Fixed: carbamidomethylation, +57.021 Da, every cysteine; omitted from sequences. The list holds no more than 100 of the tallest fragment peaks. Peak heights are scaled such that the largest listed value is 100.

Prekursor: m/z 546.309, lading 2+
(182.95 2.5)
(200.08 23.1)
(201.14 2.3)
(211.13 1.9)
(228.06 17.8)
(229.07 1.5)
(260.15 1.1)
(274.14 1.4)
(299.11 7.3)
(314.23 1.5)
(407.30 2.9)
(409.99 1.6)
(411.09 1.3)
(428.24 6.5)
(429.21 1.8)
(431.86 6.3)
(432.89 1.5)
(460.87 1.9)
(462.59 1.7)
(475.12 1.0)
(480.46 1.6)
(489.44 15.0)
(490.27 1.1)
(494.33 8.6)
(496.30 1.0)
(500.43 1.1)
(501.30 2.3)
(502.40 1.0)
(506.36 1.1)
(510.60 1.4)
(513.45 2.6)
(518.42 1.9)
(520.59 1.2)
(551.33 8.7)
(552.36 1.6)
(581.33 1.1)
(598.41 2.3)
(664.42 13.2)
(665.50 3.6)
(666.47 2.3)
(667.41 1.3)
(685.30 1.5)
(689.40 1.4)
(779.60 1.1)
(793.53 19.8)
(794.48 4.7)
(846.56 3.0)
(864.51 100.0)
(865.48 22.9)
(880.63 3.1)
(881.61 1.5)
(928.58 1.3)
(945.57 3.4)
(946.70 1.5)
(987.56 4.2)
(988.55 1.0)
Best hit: NIAELGSFLK (prob. 99%)
Mods: none
Calculated monoisotopic mass: 1090.6023 Da
Intensity explained: 81%
Backbone bonds with an ion: 8 of 9
Taxon: Mesomycoplasma hyopneumoniae
Measured neutral mass: 1090.603 Da
Peaks accounted for: {"a2": 200.08, "b2": 228.06, "b3": 299.11, "y3": 407.30, "b4": 428.24, "b4 M+1": 429.21, "y9++": 489.44, "y4": 494.33, "y5": 551.33, "y5 M+1": 552.36, "b6": 598.41, "y6": 664.42, "y6 M+1": 665.50, "y7": 793.53, "y7 M+1": 794.48, "y8-H2O": 846.56, "y8": 864.51, "y8 M+1": 865.48, "b9": 945.57, "b9 M+1": 946.70}

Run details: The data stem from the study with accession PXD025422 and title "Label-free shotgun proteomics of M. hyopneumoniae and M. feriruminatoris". The study covers Mesomycoplasma hyopneumoniae 232 and Mycoplasma feriruminatoris. Sample details: strain: 232; material: cells; medium: Hayflick medium without glucose with 0.5% sodium pyruvate; time: 48 h growth. Protease used: trypsin. Spectra from LTQ Orbitrap Velos, fragmentation method CID. MS2 resolution: low (0.5 m/z tolerance).